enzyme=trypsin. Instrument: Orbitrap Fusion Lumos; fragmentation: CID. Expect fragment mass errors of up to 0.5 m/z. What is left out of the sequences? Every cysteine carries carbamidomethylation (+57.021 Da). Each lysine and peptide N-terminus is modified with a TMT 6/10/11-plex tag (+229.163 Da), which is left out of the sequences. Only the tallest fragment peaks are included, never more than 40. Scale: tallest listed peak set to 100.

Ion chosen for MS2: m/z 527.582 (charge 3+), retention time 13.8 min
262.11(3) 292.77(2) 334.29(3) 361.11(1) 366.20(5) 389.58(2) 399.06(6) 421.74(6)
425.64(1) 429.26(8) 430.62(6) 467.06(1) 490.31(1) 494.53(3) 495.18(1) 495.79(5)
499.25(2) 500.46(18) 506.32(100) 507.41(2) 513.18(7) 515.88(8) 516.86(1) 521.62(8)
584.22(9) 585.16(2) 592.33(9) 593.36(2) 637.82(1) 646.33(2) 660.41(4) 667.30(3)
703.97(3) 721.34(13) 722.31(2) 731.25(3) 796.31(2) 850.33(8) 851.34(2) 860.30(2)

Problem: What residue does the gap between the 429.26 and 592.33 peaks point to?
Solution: The spacing comes out at 163.07. That corresponds to tyrosine (Y), residue mass 163.06.

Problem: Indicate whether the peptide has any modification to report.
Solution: Yes, report oxidation on M6.

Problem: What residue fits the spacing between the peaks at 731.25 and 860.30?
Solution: The gap amounts to 129.05; the matching residue is glutamate (E) at residue mass 129.04.

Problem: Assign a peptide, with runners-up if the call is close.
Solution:
  AQYEEM(ox)ANHSR	near certain, 99%

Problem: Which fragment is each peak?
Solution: {"262.11": "y2", "292.77": "y5 2+", "366.20": "y6 2+", "399.06": "y3", "429.26": "b2", "430.62": "y7 2+", "513.18": "y4", "584.22": "y5", "585.16": "y5 iso1", "592.33": "b3", "593.36": "b3 iso1", "660.41": "b9 2+", "703.97": "b10 2+", "721.34": "b4", "722.31": "b4 iso1", "731.25": "y6", "850.33": "b5", "851.34": "b5 iso1", "860.30": "y7"}

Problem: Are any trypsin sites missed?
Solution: The peptide contains none.

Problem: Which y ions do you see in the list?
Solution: y2, y3, y4, y5, y6 and y7.

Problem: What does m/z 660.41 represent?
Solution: You are looking at b9 2+ at m/z 660.41, which corresponds to the first 9 residues (AQYEEMANH), charge 2+.

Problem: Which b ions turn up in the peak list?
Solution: b2, b3, b4, b5, b9 and b10.